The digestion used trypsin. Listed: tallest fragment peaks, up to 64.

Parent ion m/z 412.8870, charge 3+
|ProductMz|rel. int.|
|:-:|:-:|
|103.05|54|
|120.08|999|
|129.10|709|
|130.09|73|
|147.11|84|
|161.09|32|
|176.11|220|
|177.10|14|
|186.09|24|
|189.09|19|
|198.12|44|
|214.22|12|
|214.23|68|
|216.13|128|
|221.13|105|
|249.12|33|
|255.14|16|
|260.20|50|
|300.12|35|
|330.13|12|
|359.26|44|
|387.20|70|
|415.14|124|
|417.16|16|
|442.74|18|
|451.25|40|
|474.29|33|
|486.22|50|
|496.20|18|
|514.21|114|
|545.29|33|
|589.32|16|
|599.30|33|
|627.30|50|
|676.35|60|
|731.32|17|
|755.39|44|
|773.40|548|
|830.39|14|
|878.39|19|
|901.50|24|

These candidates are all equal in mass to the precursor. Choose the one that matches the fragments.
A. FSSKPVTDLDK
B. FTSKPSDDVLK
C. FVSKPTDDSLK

Answer: B, FTSKPSDDVLK. Matched b and y ion counts: 2 for A, 13 for B and 3 for C.

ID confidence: 99%
Fragment matches:
y1 +K: 147.11
y2 +L: 260.20
y3 +V: 359.26
y4 +D: 474.29
y5 +D: 589.32
y6 +S: 676.35
y7 +P: 773.40
y7++: 387.20
y8 +K: 901.50
y8++: 451.25
y10++ +TS: 545.29
b2 +FT: 249.12
b8: 878.39
y1-H2O: 129.10
y1-NH3: 130.09
y7-H2O: 755.39
y8-NH3++: 442.74
a2: 221.13
int(TS-CO): 161.09
int(TS): 189.09
int(SK-H2O): 198.12
int(SK): 216.13
int(PSD): 300.12
int(DDV): 330.13
int(PSDD): 415.14
int(SDDV): 417.16
int(PSDDV): 514.21
int(PSDDVL): 627.30
immonium F: 120.08